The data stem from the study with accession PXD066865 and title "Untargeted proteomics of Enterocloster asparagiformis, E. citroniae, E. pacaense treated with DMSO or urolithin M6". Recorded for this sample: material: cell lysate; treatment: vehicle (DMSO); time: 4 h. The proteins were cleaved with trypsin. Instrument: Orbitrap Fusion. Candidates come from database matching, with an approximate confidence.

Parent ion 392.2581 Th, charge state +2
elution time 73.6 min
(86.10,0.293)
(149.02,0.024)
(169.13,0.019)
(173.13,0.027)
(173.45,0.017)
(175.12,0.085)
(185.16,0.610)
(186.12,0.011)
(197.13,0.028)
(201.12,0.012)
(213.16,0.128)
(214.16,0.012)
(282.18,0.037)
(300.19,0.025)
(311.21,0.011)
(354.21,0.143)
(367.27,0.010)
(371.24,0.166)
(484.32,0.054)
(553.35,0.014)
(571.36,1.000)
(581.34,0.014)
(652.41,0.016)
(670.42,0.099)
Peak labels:
571.36 y5+
185.16 a2+
86.10 immonium L/I
371.24 y3+
354.21 y3-NH3+
213.16 b2+
670.42 y6+
175.12 y1+
484.32 y4+
282.18 b3-H2O+
197.13 internal PV
173.13 internal SL-CO
300.19 b3+
169.13 internal PV-CO
652.41 y6-H2O+
553.35 y5-H2O+
201.12 internal SL
Candidates, best first:
#1 LVSLPVR (prob. 0.99)
Modifications: none
Precursor error: +0.3 ppm
Share of listed intensity explained: 96%
Neutral mass: 782.502 Da